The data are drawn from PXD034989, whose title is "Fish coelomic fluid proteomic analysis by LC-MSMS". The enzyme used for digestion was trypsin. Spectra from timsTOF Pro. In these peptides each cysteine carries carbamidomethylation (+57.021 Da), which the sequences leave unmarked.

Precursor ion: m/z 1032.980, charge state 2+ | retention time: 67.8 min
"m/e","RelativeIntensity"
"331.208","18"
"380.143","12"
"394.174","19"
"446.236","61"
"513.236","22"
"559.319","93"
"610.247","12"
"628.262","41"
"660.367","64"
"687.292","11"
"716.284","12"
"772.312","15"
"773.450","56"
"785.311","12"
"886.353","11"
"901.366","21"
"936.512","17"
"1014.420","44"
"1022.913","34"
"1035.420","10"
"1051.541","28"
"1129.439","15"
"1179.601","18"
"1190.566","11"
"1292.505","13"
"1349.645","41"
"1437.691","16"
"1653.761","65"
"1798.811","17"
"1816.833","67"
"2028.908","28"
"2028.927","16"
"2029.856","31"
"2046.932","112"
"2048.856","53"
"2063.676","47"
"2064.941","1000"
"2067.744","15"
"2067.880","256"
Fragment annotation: 331.208 y3, 446.236 y4, 559.319 y5, 660.367 y6, 773.450 y7, 936.512 y8, 1051.541 y9, 1179.601 y10, 1437.691 y13, 1653.761 y15, 1816.833 y16, 513.236 b4, 628.262 b5, 772.312 b7, 886.353 b8, 1014.420 b9, 1129.439 b10, 1292.505 b11, 1798.811 y16-H2O, 394.174 b3-H2O, 610.247 b5-H2O, 2064.941 precursor, 380.143 internal YTD
Best candidate: FTYTDSGNQDYLTIDGVR - 0.99
Molecular formula: C90H133N23O33
Calculated mass: 2063.9436 Da
Explained intensity: 71%
Cleavages seen: 13 of 17
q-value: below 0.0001
Measured neutral mass: 2063.945 Da